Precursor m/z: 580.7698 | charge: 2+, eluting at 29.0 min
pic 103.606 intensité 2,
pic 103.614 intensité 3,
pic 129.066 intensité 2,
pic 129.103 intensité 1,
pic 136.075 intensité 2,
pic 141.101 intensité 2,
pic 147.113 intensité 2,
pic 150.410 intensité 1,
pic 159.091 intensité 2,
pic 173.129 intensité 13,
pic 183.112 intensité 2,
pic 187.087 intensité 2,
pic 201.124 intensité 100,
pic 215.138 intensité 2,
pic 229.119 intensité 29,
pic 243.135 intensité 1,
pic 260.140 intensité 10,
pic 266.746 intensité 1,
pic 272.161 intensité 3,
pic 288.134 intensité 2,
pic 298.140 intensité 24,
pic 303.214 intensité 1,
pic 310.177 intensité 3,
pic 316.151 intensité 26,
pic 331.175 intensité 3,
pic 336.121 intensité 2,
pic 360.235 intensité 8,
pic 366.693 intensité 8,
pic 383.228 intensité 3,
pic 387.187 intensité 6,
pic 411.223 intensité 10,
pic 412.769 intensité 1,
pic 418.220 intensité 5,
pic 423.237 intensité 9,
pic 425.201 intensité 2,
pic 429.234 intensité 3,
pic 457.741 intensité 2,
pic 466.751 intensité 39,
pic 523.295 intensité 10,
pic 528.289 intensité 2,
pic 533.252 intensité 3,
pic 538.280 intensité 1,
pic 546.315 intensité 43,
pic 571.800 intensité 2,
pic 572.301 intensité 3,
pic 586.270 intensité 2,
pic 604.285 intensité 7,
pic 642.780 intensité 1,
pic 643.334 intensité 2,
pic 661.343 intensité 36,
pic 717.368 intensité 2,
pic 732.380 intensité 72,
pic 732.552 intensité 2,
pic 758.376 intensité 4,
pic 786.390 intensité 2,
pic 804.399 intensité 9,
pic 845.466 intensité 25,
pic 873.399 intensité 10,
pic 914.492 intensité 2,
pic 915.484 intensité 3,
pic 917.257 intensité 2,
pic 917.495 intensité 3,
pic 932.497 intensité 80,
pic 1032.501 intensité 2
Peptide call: TWDGYIDYK [0.90]
Formula: C55H73N11O17 | Monoisotopic mass: 1159.5186 Da | Matched intensity: 6% | Bond coverage: 6 of 8 | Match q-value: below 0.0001 | Species: Cellulophaga lytica | Observed mass: 1159.525 Da
Ion assignments:
y1	147.113
y2	310.177
y3	425.201
y4	538.280
y6	758.376
y7	873.399
b2	288.134
y1-H2O	129.103
a2	260.140
immonium Y	136.075
immonium W	159.091

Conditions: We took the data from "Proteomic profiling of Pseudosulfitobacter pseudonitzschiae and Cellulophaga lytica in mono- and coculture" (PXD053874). The study's record names Cellulophaga lytica and Pseudosulfitobacter pseudonitzschiae. Sample conditions: material: cells from agar colonies; medium: RMAR agar (1.2% agar). The protease used was trypsin. These are HCD spectra acquired on Orbitrap Exploris 480.